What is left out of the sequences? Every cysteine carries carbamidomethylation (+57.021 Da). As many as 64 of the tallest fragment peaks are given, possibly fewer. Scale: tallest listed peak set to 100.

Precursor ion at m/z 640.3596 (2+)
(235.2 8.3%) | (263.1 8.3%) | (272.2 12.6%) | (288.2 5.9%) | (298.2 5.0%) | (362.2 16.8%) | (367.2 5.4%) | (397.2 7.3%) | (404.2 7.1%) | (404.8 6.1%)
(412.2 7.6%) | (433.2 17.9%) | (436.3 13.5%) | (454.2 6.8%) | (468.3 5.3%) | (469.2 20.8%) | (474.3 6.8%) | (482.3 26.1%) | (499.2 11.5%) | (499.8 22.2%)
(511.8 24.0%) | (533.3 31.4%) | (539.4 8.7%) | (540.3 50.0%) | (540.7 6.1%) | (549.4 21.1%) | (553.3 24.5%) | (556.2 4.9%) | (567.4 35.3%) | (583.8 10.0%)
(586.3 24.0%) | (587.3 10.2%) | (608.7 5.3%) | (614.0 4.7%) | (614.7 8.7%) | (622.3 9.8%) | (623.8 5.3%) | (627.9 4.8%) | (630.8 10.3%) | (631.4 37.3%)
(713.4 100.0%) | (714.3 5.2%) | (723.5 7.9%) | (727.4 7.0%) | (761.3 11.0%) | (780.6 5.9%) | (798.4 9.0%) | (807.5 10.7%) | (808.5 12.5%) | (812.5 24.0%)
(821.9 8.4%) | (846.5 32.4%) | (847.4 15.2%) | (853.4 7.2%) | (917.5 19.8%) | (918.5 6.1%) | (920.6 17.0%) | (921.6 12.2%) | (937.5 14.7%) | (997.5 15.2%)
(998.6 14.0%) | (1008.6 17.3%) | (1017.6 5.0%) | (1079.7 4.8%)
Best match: LSGPLVCAPIPR
Estimated confidence: confident, 99%
Mods: only the fixed ones
Molecular formula: C57H98N16O15S
Monoisotopic mass: 1278.7118 Da
Share of listed intensity explained: 46%
Backbone bonds with an ion: 8 of 11
Source protein: Hydroxymethylglutaryl-CoA synthase (AB1Y20_010897, A0AB34IQK4)
Position in protein: 466-477
Species: Prymnesium parvum
Measured neutral mass: 1278.705 Da
Residues whose order the peaks leave open: P4-L5, P9-I10, P11-R12
Explained peaks:
- y6, 713.4
- y10^2, 540.3
- prec-H2O^2, 631.4
- b6, 567.4
- y4, 482.3
- y5, 553.3
- y7, 812.5
- y9^2, 511.8
- b6-H2O, 549.4
- b10, 1008.6
- y2, 272.2
- y11^2, 583.8
- b8, 798.4
- a6, 539.4
- b7, 727.4
- b8-H2O, 780.6
- y3-H2O, 367.2
- b5, 468.3
- y6 13C, 714.3
- y10, 1079.7

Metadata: The sample is from Prymnesium parvum. The proteins underwent trypsin digestion. The measurements used Orbitrap Fusion as the mass spectrometer and CID for fragmentation. Expect fragment mass errors of up to 0.5 m/z.